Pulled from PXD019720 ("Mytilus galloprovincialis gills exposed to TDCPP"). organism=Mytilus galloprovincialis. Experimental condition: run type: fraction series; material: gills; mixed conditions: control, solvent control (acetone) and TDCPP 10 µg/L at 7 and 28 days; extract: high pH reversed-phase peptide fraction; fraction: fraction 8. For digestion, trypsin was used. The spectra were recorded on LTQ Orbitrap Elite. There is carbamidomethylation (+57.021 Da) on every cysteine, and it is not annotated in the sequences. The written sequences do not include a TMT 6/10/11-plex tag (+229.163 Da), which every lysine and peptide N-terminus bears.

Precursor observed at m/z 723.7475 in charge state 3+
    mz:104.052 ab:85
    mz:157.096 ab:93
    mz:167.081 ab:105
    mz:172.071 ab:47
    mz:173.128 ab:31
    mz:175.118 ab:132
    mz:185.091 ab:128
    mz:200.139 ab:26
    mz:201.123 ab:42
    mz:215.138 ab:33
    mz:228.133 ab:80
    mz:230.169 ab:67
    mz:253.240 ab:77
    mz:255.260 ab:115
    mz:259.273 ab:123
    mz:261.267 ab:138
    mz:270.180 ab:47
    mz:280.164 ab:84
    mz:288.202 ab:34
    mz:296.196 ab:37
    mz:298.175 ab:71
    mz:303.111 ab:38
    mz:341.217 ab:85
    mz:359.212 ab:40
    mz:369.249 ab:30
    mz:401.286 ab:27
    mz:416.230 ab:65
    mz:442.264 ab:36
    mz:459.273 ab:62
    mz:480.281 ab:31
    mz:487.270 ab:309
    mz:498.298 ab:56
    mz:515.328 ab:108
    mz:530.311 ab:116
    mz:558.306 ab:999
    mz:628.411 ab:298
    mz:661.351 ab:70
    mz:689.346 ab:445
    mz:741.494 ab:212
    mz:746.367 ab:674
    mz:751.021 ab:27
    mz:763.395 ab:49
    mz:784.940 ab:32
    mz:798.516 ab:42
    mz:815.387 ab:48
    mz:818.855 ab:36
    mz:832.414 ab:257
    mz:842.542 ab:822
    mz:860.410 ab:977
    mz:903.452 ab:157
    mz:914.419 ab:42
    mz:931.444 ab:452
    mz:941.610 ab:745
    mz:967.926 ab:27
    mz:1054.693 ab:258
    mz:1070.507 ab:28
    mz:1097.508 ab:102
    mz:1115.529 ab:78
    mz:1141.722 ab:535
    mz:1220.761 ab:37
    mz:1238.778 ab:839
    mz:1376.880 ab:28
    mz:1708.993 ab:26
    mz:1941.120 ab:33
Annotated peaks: y_1 = 175.12; y_2 = 288.20; y_3 = 401.29; y_4 = 515.33; y_5 = 628.41; y_6 = 741.49; y_7 = 842.54; y_8 = 941.61; y_9 = 1054.69; y_10 = 1141.72; y_11 = 1238.78; b_1 = 359.21; b_2 = 416.23; b_3 = 487.27; b_4 = 558.31; b_5 = 689.35; b_6 = 746.37; b_7 = 860.41; b_8 = 931.44; b_10 = 1115.53; y_4-NH3 = 498.30; y_11-H2O = 1220.76; b_8-NH3 = 914.42; a_3 = 459.27; a_4 = 530.31; a_5 = 661.35; a_7 = 832.41; a_8 = 903.45; internal PS-CO = 157.10; internal PS-H2O = 167.08; internal GN = 172.07; internal SI-CO = 173.13; internal PS = 185.09; internal LN-CO = 200.14; internal SI = 201.12; internal TI = 215.14; internal LN = 228.13; internal PSI-H2O = 280.16; internal PSI = 298.18; internal MGN = 303.11; internal ILN = 341.22; internal TILN = 442.26; Imm-M = 104.05; whole tag = 230.17
Proposed peptide: EGAAMGNAPSIVTILNLIR, secure
Modified residues: only the fixed ones | Explained intensity: 90% | Protein's organism: Mytilus galloprovincialis | Neutral mass: 2168.221 Da | Order not fixed by the main ion series: none